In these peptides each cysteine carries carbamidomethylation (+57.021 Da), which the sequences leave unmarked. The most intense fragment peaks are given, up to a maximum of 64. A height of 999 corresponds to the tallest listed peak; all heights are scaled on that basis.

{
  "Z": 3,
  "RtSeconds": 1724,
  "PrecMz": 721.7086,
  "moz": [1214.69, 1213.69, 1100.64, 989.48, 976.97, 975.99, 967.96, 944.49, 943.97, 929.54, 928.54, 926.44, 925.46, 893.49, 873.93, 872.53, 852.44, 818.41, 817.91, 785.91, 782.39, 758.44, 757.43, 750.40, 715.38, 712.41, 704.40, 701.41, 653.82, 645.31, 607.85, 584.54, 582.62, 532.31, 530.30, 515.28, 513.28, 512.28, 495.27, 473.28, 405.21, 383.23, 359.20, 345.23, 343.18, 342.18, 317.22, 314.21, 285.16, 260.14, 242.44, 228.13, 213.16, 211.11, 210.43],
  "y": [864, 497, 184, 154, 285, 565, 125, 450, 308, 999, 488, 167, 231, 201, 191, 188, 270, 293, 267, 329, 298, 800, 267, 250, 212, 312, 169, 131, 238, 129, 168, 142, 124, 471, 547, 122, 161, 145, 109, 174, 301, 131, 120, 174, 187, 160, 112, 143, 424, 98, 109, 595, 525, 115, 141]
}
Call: VITSQAGK(+72.02)GLM(+15.99)HHLNNAQR (40%); alternatively anything else (60%)
Precursor neutral mass: 2162.104 Da
Peak annotations:
715.38  y(6)
852.44  y(7)
653.82  y(11) 2+
782.39  y(13) 2+
817.91  y(14) 2+
925.46  y(16) 2+
213.16  b(2)
314.21  b(3)
645.31  y(11)-NH3 2+
750.40  y(13)-CH4SO 2+
785.91  y(14)-CH4SO 2+
383.23  b(4)-H2O
342.18  internal LNN
818.41  y(14) 2+ iso1

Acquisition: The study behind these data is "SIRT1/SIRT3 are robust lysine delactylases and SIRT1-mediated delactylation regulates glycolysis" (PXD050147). The material is from Homo sapiens. Sample conditions: strain: HepG2; material: cells; health: hepatoblastoma; genotype: SIRT1 knockout; extract: lysine lactylation peptide enrichment (pan anti-Kla). Digestion: trypsin. Which instrument and fragmentation? Q Exactive HF and HCD.